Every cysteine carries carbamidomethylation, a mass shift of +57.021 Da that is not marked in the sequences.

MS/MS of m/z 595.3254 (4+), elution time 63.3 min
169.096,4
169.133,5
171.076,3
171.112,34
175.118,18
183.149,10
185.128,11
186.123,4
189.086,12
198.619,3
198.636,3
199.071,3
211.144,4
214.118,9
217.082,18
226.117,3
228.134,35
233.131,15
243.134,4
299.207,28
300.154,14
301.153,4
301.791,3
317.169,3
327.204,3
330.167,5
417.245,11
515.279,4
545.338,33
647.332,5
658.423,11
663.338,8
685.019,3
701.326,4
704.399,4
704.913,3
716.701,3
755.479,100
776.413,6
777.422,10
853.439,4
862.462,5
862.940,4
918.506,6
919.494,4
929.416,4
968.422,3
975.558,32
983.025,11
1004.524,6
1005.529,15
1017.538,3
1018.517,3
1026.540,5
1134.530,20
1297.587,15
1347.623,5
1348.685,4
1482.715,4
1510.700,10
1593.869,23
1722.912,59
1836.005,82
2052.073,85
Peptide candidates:
#1 LGGVSELEADRYLGYPIKLER: 99%
Elemental formula: C107H172N28O33; Mass error: +3.5 ppm; Explained intensity: 74%; Bond coverage: 13 of 20; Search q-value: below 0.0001; From protein: CSN8/PSMD8/EIF3K domain-containing protein (SMACR_03534, A0A8S9A2V4); Position in protein: 146-166; Protein's organism: Sordaria macrospora; Order taken from the database: L1-G2, A9-L13, G14-Y15, L19-E20
Marked peaks: 171.112: b2, 175.118: y1, 183.149: int(PI-CO), 189.086: int(SE-CO), 199.071: int(SE-H2O), 211.144: int(PI), 214.118: int(GGV), 217.082: int(SE), 228.134: b3, 243.134: int(EL), 299.207: a4, 327.204: b4, 330.167: int(SEL), 417.245: y3, 545.338: y4, 658.423: y5, 755.479: y6, 853.439: y14-NH3++, 918.506: y15++, 975.558: y8, 983.025: y16++, 1017.538: y17-H2O++, 1026.540: y17++, 1593.869: y13, 1722.912: y14, 1836.005: y15, 2052.073: y17

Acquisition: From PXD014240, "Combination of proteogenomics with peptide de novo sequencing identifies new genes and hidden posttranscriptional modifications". The specimen is from Sordaria macrospora. Sample conditions: strain: R19027 (wild type); genotype: wild type; genome: PRJNA391581; material: mycelium; time: 7 days; medium: BMM liquid medium; method: trypsin digestion, pH 8. The digestion used trypsin.